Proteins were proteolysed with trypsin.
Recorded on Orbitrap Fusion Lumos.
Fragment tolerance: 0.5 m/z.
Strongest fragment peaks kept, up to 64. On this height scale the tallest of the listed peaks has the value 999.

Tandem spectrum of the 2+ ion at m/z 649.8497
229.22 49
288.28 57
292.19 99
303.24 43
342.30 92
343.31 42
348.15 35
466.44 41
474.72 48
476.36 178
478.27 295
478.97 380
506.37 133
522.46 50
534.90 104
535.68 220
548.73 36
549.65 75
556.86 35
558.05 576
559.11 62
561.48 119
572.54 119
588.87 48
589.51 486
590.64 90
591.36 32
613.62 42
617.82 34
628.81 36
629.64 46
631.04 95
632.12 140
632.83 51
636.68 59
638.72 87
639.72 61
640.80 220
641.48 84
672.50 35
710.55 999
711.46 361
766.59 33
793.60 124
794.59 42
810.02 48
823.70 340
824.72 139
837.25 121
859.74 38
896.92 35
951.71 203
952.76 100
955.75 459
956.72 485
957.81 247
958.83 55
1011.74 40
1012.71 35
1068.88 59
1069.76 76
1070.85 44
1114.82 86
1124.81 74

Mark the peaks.
710.55 y(5); 558.05 y(8)^2+; 589.51 b(5); 711.46 y(5) iso1; 823.70 y(6); 951.71 y(7); 476.36 b(4); 824.72 y(6) iso1; 506.37 y(3); 793.60 b(7); 572.54 b(5)-NH3; 561.48 a(5); 952.76 y(7) iso1; 590.64 b(5) iso1; 1114.82 y(8); 1124.81 b(9); 288.28 y(2); 794.59 b(7) iso1; 1011.74 b(8)

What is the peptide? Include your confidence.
{"ALYQIGFW[Dioxidation]IR": 0.90}

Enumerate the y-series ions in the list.
y2, y3, y5, y6, y7 and y8.